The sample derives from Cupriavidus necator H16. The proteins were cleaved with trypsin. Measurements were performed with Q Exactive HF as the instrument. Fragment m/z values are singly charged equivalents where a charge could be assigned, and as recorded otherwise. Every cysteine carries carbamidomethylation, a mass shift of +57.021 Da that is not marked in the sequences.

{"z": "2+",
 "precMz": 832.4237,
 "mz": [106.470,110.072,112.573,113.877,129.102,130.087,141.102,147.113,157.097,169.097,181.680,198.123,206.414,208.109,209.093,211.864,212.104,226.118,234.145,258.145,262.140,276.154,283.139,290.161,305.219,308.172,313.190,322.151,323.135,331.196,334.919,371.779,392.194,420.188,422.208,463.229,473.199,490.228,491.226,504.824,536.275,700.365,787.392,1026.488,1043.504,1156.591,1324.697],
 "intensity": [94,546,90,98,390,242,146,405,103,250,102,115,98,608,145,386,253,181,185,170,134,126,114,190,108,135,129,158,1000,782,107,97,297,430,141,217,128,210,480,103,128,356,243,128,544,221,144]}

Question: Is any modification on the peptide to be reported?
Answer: Nope.

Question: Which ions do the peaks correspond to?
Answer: 129.102 y1-H2O; 130.087 y1-NH3; 141.102 PA-CO internal; 147.113 y1; 169.097 PA internal; 198.123 a2; 208.109 b2-H2O; 209.093 b2-NH3; 212.104 PN internal; 226.118 b2; 262.140 y2; 283.139 NPA internal; 322.151 b3-H2O; 323.135 b3-NH3; 420.188 b4-NH3; 473.199 y4-NH3; 490.228 y4; 491.226 b5-NH3; 700.365 y6; 787.392 y7; 1026.488 y10-NH3; 1043.504 y10; 1156.591 y11; 1324.697 y13

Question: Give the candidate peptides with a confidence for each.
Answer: QPNPALGAQSPLNNDK [near certain, 99%]

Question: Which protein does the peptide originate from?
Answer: Periplasmic chaperone PpiD (H16_A1499, Q0KBJ0), residues 440 to 455.

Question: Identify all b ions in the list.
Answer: b2.